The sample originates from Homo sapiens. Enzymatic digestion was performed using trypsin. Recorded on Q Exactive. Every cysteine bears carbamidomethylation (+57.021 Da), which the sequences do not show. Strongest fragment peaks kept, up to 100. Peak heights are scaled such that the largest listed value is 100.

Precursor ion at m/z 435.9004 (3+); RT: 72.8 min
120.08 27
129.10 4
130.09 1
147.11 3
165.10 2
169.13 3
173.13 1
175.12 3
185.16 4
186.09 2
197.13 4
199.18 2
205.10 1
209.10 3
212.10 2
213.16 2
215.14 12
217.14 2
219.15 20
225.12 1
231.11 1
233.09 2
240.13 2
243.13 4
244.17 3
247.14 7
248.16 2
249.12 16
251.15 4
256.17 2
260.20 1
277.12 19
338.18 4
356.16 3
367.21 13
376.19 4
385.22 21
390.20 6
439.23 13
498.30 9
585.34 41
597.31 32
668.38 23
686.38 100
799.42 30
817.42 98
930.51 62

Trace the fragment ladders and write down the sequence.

Charge 3+ and m/z 435.9004 put the neutral mass of the precursor at 1304.679 Da.

y ladder (C-terminus first), start = water + proton (19.018):
y1 147.11: +128.09 = K
y2 248.16: +101.05 = T
y3 385.22: +137.06 = H
y4 498.30: +113.08 = L/I
y5 585.34: +87.04 = S
y6 686.38: +101.04 = T
y7 817.42: +131.04 = M
y8 930.51: +113.09 = L/I
From the last y ion to the intact peptide (MH+): 375.18 = a gap, not read here

With a proton (1.007) as the starting point, the b ladder from the N-terminus reads:
b2 247.14: +246.13 = a mass that would fit F + V
b3 376.19: +129.05 = E

Reading, N- to C-terminus: <gap 246.13>ELMTSLHTK (unresolved stretches are given as masses). L stands for leucine or isoleucine, which have the same mass.

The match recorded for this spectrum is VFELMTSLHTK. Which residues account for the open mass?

246.13 = VF (calculated 246.137)
Its calculated mass is 1304.680 Da, and the precursor gives 1304.679.

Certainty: secure
Annotation: 120.08 imm(F), 129.10 y1-H2O, 130.09 y1-NH3, 147.11 y1, 205.10 MT-CO internal, 215.14 EL-CO internal, 219.15 a2, 225.12 EL-H2O internal, 233.09 MT internal, 243.13 EL internal, 247.14 b2, 248.16 y2, 249.12 FE-CO internal, 251.15 LH internal, 277.12 FE internal, 338.18 SLH internal, 367.21 y3-H2O, 376.19 b3, 385.22 y3, 390.20 FEL internal, 439.23 TSLH internal, 498.30 y4, 585.34 y5, 668.38 y6-H2O, 686.38 y6, 799.42 y7-H2O, 817.42 y7, 930.51 y8